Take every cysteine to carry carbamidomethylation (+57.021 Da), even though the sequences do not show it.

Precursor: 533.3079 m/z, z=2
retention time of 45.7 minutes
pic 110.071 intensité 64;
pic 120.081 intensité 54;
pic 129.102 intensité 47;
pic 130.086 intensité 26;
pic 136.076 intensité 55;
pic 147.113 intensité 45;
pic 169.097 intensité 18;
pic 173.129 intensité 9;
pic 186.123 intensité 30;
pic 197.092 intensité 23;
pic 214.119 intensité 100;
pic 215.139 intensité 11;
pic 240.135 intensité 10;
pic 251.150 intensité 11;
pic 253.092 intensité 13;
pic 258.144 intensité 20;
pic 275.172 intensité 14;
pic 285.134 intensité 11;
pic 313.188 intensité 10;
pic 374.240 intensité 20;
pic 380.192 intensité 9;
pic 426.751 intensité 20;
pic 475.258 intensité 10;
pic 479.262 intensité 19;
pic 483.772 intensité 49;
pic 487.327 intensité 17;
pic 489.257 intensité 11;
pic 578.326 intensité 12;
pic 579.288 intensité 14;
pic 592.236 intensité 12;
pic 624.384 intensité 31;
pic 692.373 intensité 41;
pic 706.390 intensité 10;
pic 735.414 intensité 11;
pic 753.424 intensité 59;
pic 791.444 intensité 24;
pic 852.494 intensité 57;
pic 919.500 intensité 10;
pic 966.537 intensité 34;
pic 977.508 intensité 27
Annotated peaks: 110.071 = imm H, 129.102 = y(1)-H2O, 130.086 = y(1)-NH3, 147.113 = y(1), 186.123 = a(2), 197.092 = b(2)-NH3, 214.119 = b(2), 251.150 = int(HL), 258.144 = y(2)-NH3, 275.172 = y(2), 313.188 = b(3), 374.240 = y(3), 380.192 = int(EHL), 426.751 = y(7)++, 475.258 = y(8)-NH3++, 479.262 = int(VEHL), 483.772 = y(8)++, 487.327 = y(4), 579.288 = b(5), 624.384 = y(5), 692.373 = b(6), 735.414 = y(6)-H2O, 753.424 = y(6), 791.444 = b(7), 852.494 = y(7), 919.500 = b(8), 966.537 = y(8)
Match: VNVEHLVQK
Posterior probability: 99%
Monoisotopic mass: 1064.5978 Da
Matched intensity: 76%
Taxon: Mus musculus
Neutral mass: 1064.601 Da
Cleavage: one end was not made by the enzyme
Stretches of unproven order: none

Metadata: The study covers Homo sapiens and Mus musculus. The sample: strain: C57BL/6; material: cerebellum; genotype: Sacs knockout; extract: whole tissue lysate (8 M urea); method: Orbitrap Exploris 480. The sample was digested using trypsin. The experiment used HCD for fragmentation.